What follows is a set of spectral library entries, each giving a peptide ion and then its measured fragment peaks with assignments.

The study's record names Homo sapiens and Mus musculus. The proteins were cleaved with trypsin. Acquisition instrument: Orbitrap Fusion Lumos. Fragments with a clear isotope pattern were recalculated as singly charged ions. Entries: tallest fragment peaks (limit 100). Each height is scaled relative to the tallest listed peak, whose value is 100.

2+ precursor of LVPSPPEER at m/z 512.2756
mz=102.055 int=1 (imm(E))
mz=110.071 int=3
mz=120.081 int=2
mz=129.102 int=9
mz=130.086 int=2
mz=136.075 int=6
mz=147.113 int=4
mz=157.097 int=4
mz=171.112 int=1
mz=171.149 int=2
mz=173.128 int=1
mz=175.119 int=6 (y1)
mz=178.291 int=7
mz=183.113 int=1
mz=185.056 int=1
mz=185.092 int=4
mz=185.164 int=8 (a2)
mz=187.109 int=1
mz=200.954 int=1
mz=201.124 int=4
mz=209.093 int=1
mz=212.103 int=1
mz=213.160 int=3 (b2)
mz=214.970 int=8
mz=216.932 int=5
mz=220.909 int=4
mz=226.970 int=2
mz=231.942 int=5
mz=240.134 int=1
mz=242.947 int=2
mz=244.096 int=1
mz=246.943 int=2
mz=249.161 int=1
mz=258.943 int=12
mz=272.976 int=18
mz=284.959 int=8
mz=286.992 int=3
mz=292.931 int=100
mz=302.969 int=6
mz=304.164 int=3 (y2)
mz=310.941 int=4
mz=318.964 int=25
mz=320.979 int=3
mz=334.942 int=4
mz=349.951 int=2
mz=360.958 int=11
mz=376.953 int=3
mz=393.980 int=2
mz=406.200 int=4 (y7++)
mz=411.249 int=2
mz=415.952 int=2
mz=433.958 int=7
mz=434.939 int=2
mz=451.967 int=12
mz=523.264 int=2
mz=530.259 int=8 (y4)
mz=606.805 int=1
mz=610.289 int=2 (y5-NH3)
mz=612.286 int=1
mz=627.311 int=49 (y5)
mz=683.426 int=1
mz=714.346 int=8 (y6)
mz=724.329 int=2
mz=758.353 int=2
mz=811.398 int=18 (y7)
mz=824.407 int=4
mz=825.387 int=1
mz=855.000 int=1
mz=919.961 int=1
How sure: 0.99

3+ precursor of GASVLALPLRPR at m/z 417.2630
mz=120.080 int=5
mz=122.686 int=2
mz=129.066 int=6 (b2)
mz=129.102 int=6
mz=130.087 int=2
mz=136.075 int=3
mz=141.102 int=7
mz=143.081 int=2
mz=146.192 int=2
mz=147.113 int=3
mz=157.133 int=10 (int LA-CO)
mz=159.113 int=28 (int SV-CO)
mz=160.193 int=2
mz=169.097 int=2 (int SV-H2O)
mz=169.134 int=2
mz=171.077 int=2
mz=173.129 int=3
mz=175.119 int=14 (y1)
mz=183.150 int=4
mz=185.091 int=2
mz=185.128 int=12 (int LA)
mz=185.165 int=4 (int VL-CO)
mz=187.108 int=6 (int SV)
mz=188.143 int=4
mz=193.362 int=2
mz=198.087 int=5 (b3-H2O)
mz=213.158 int=3 (int VL)
mz=216.098 int=9 (b3)
mz=217.134 int=3
mz=226.118 int=3
mz=244.130 int=2
mz=245.128 int=3
mz=261.156 int=7
mz=269.161 int=6
mz=270.180 int=5
mz=272.173 int=7 (y2)
mz=284.194 int=6
mz=288.205 int=2
mz=297.156 int=3 (b4-H2O)
mz=300.193 int=4 (int SVL)
mz=311.195 int=13 (y5-NH3++)
mz=328.965 int=5
mz=332.160 int=3
mz=344.977 int=9
mz=346.975 int=38
mz=367.246 int=3 (int PLR)
mz=367.740 int=3 (y6-NH3++)
mz=371.230 int=3 (int ASVL)
mz=375.164 int=3
mz=399.322 int=7
mz=445.254 int=2
mz=477.819 int=2
mz=482.311 int=5
mz=524.331 int=4 (y4-NH3)
mz=595.393 int=3
mz=596.392 int=4
mz=621.383 int=29 (y5-NH3)
mz=638.410 int=82 (y5)
mz=666.446 int=2
mz=734.470 int=3 (y6-NH3)
mz=751.494 int=25 (y6)
mz=805.511 int=4 (y7-NH3)
mz=822.533 int=56 (y7)
mz=935.617 int=100 (y8)
mz=1034.687 int=17 (y9)
mz=1121.718 int=25 (y10)
How sure: 0.99